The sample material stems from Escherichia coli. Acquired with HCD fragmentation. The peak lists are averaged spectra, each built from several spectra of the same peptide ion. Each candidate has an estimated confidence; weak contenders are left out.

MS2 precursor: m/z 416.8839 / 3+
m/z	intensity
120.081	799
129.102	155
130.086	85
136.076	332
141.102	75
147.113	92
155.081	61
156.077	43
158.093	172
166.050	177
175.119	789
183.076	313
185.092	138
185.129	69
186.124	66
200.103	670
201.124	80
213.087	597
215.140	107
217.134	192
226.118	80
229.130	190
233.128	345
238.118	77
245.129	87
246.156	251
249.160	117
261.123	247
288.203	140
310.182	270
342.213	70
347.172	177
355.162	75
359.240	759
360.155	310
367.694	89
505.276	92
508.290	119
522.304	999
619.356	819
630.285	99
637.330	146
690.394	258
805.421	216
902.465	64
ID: AQFPDAPYIAR
Probability correct: 0.99
Other possibilities: nothing close
Elemental formula: C58H85N15O16
Intensity explained: 84%
Residues the ladder does not order: A1-Q2
Labelled peaks: 522.304 is y4, 619.356 is y5, 120.081 is imm. F, 175.119 is y1, 359.240 is y3, 200.103 is b2, 213.087 is int(PD), 233.128 is int(PY-CO), 136.076 is imm. Y, 183.076 is b2-NH3, 360.155 is int(FPD), 310.182 is y5++, 690.394 is y6, 246.156 is y2, 261.123 is int(PY), 805.421 is y7, 217.134 is int(FP-CO), 229.130 is y2-NH3, 347.172 is b3, 158.093 is y1-NH3, 185.092 is int(PD-CO), 630.285 is b6, 505.276 is y4-NH3, 245.129 is int(FP), 342.213 is y3-NH3, 185.129 is int(IA), 902.465 is y8